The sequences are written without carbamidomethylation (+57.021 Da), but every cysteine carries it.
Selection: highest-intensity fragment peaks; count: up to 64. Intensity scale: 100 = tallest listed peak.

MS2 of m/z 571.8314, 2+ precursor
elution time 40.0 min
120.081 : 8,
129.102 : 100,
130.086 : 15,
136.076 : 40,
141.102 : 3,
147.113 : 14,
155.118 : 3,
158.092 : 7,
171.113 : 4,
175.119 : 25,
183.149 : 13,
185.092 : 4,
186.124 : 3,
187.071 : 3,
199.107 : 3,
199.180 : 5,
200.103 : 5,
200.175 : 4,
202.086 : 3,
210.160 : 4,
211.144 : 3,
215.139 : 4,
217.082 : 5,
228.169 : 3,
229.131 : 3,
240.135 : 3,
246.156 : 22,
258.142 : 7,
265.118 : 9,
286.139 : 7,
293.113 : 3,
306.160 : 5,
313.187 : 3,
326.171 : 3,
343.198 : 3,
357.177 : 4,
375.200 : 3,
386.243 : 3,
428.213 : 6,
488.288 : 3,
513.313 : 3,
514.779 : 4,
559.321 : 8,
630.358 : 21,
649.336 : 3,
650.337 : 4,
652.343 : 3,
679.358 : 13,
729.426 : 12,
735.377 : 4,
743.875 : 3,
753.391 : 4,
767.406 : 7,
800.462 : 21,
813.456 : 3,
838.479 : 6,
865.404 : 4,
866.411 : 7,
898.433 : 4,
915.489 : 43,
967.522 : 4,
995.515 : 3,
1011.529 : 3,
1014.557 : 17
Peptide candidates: {"KVDAVAAIEAR": "99%"}
Modifications: none; Share of listed intensity explained: 38%; Bonds covered: 10 of 10; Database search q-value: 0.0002; Order not shown by the fragments: none
Peak labels:
175.119	y(1) +R
246.156	y(2) +A
375.200	y(3) +E
488.288	y(4) +I
559.321	y(5) +A
630.358	y(6) +A
729.426	y(7) +V
800.462	y(8) +A
915.489	y(9) +D
1014.557	y(10) +V
228.169	b(2) +KV
343.198	b(3) +D
158.092	y(1)-NH3
229.131	y(2)-NH3
210.160	b(2)-H2O
211.144	b(2)-NH3
326.171	b(3)-NH3
200.175	a(2)
286.139	VDA internal
313.187	AVAA internal
357.177	DAVA internal

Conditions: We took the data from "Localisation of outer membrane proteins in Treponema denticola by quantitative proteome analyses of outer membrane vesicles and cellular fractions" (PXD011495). The sample analysed here came from Treponema denticola ATCC 35405. Recorded for this sample: strain: ATCC 35405. Proteins were digested with trypsin. Acquisition was done on Q Exactive.